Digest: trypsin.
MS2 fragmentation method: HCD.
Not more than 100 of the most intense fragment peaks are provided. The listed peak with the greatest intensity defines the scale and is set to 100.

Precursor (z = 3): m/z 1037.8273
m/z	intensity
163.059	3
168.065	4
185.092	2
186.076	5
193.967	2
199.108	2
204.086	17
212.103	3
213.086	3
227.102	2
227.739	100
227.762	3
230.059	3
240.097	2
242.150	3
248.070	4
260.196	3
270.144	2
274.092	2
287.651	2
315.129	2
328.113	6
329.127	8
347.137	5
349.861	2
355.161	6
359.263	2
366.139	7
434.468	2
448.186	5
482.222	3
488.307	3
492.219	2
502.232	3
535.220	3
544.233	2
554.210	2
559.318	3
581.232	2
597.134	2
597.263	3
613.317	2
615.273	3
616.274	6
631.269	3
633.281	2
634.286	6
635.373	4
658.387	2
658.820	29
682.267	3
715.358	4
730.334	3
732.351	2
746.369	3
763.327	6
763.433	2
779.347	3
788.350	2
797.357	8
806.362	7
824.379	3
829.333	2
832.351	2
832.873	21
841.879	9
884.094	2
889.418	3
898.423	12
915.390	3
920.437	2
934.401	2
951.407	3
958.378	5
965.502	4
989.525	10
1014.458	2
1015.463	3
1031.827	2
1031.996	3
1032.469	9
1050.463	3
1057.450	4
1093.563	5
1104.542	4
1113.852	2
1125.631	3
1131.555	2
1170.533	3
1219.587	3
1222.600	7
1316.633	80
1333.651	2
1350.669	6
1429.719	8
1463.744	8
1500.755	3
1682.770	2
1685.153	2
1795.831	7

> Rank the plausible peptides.
#1 C[Carbamidomethyl]SVTSVESTVSSGTQTAIPDDPEQFEVIK | 0.99

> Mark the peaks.
260.196 y2 +IK; 359.263 y3 +V; 488.307 y4 +E; 635.373 y5 +F; 763.433 y6 +Q; 989.525 y8 +PE; 1219.587 y10 +DD; 1316.633 y11 +P; 658.820 y11(2+); 1429.719 y12 +I; 715.358 y12(2+); 1500.755 y13 +A; 1131.555 y21(2+); 248.070 b2 +C[Carbamidomethyl]S; 347.137 b3 +V; 448.186 b4 +T; 535.220 b5 +S; 634.286 b6 +V; 763.327 b7 +E; 951.407 b9 +ST; 1050.463 b10 +V; 1795.831 b18; 230.059 b2-H2O; 329.127 b3-H2O; 616.274 b6-H2O; 832.351 b8-H2O; 1032.469 b10-H2O; 1031.827 precursor-H2O(3+); 328.113 int PDD; 355.161 int PEQ; 502.232 int PEQF; 554.210 int PDDPE; 631.269 int PEQFE; 682.267 int PDDPEQ; 730.334 int PEQFEV
Probable second peptide in the scan: EELQLLQEQGSYVGEVVR (2+, m/z 1038.53): 559.318 y5; 613.317 b5; 658.387 y6; 965.502 y9; 1093.563 y10; 1222.600 y11; 1350.669 y12; 1463.744 y13